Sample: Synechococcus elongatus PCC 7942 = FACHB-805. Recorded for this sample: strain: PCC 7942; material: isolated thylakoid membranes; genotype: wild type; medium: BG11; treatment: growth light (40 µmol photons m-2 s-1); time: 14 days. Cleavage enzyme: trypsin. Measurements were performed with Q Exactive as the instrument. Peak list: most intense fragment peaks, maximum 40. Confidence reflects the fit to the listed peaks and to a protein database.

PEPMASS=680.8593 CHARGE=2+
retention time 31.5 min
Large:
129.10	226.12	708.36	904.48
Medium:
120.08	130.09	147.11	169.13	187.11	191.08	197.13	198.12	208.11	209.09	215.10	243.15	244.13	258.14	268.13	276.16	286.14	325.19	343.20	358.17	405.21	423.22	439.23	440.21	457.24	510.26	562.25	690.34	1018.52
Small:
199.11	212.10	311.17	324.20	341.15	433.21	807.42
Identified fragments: y1-H2O 129.10 | y6 708.36 | y8 904.48 | b4 457.24 | internal DK 244.13 | imm F 120.08 | y1 147.11 | internal PTSFE 562.25 | y4 510.26 | internal PV-CO 169.13 | y9 1018.52 | internal PTS-H2O 268.13 | y2-H2O 258.14 | b4-NH3 440.21 | y3 423.22 | b2 215.10 | y2 276.16 | b3-H2O 325.19 | b3 343.20 | internal DKN 358.17 | b4-H2O 439.23 | internal PTS 286.14 | y6-H2O 690.34 | y1-NH3 130.09 | internal PV 197.13 | internal KN 243.15 | y3-H2O 405.21 | a2 187.11 | internal PT 199.11 | y7 807.42 | internal PTSF 433.21 | internal NPV 311.17 | internal NP 212.10
Candidates, best first:
- VDKNPVPTSFEK (very strong)
Modifications: none
Calculated mass: 1359.7034 Da
Precursor error: +0.5 ppm
Intensity explained: 86%
Protein's organism: Synechococcus elongatus